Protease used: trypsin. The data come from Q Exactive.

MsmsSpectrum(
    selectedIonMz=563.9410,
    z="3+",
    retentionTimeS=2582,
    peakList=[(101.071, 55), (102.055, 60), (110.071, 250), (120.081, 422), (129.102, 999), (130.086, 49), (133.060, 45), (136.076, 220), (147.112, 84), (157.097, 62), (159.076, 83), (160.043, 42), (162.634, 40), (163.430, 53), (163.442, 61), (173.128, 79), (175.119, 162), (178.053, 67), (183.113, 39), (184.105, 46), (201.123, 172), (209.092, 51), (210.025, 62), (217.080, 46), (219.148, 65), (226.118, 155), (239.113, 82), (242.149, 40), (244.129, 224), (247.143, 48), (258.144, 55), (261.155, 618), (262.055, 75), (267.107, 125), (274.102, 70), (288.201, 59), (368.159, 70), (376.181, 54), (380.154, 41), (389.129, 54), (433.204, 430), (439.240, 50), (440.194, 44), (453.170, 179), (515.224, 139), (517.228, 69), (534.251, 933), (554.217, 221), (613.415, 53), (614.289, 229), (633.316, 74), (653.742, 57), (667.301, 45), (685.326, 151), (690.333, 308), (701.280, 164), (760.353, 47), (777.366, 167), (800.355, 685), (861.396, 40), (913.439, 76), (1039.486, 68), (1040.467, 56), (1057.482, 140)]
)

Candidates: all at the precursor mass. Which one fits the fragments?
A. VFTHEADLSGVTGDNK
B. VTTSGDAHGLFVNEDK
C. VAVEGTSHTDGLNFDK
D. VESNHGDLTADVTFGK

Select A (VFTHEADLSGVTGDNK).

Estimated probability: 0.99
Identified fragments: {"E immonium": 102.055, "H immonium": 110.071, "F immonium": 120.081, "y1-H2O": 129.102, "y1-NH3": 130.086, "y1": 147.112, "internal GV": 157.097, "internal TG": 159.076, "internal LS-CO": 173.128, "internal LS-H2O": 183.113, "internal LS": 201.123, "a2": 219.148, "internal TH": 239.113, "y2-NH3": 244.129, "b2": 247.143, "internal LSG": 258.144, "y2": 261.155, "internal HE": 267.107, "internal TGD": 274.102, "y3": 376.181, "y4": 433.204, "internal HEAD": 453.170, "internal FTHE": 515.224, "y5-NH3": 517.228, "y5": 534.251, "b5": 614.289, "y6": 633.316, "b6": 685.326, "y7": 690.333, "y8-NH3": 760.353, "y8": 777.366, "b7": 800.355, "b8": 913.439, "b10-H2O": 1039.486, "b10": 1057.482}